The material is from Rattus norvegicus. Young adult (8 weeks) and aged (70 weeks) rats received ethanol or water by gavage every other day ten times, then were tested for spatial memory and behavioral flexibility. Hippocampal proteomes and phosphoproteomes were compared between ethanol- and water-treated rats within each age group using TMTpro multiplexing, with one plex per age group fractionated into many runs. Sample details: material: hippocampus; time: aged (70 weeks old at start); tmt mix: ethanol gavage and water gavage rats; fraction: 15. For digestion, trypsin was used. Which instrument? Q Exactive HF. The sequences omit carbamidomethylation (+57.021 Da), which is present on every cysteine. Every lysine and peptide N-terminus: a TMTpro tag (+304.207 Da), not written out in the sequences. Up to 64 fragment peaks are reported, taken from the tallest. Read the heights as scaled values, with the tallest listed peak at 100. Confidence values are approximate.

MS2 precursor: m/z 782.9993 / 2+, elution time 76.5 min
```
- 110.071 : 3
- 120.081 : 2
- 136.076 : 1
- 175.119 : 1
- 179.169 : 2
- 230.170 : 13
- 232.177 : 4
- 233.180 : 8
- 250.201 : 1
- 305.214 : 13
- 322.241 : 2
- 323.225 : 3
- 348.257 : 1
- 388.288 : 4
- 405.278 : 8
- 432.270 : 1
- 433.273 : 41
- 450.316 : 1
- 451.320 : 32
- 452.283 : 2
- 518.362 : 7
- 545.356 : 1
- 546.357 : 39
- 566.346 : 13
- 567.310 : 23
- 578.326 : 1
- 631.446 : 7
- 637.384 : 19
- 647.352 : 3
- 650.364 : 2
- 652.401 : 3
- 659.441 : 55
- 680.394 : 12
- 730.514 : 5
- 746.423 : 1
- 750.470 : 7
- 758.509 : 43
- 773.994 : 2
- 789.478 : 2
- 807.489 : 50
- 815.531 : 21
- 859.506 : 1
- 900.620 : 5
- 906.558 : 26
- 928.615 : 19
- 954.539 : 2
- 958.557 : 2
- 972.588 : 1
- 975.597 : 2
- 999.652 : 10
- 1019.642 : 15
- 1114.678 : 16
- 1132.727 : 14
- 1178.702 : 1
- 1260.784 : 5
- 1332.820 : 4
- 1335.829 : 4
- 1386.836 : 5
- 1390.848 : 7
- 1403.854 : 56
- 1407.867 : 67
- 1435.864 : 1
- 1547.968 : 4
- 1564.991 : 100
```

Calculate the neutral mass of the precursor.
Subtract 1.00728 from the m/z and multiply the result by 2: 1563.984 Da.

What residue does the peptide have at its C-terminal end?
Lysine, symbol K.

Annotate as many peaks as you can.
305.214 [intact tag]; 405.278 [a1]; 433.273 [b1]; 451.320 [y1]; 518.362 [a2]; 546.357 [b2]; 566.346 [y2]; 631.446 [a3]; 637.384 [y3]; 659.441 [b3]; 730.514 [a4]; 750.470 [y4]; 758.509 [b4]; 773.994 [precursor-H2O++]; 789.478 [y5-H2O]; 807.489 [y5]; 815.531 [b5]; 900.620 [a6]; 906.558 [y6]; 928.615 [b6]; 999.652 [b7]; 1019.642 [y7]; 1114.678 [b8]; 1132.727 [y8]; 1564.991 [precursor]

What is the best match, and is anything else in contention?
QLLVGLADK (high)

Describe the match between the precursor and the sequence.
The theoretical m/z is 782.9995, which gives an error of -0.3 ppm.

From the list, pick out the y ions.
y1, y2, y3, y4, y5, y6, y7 and y8.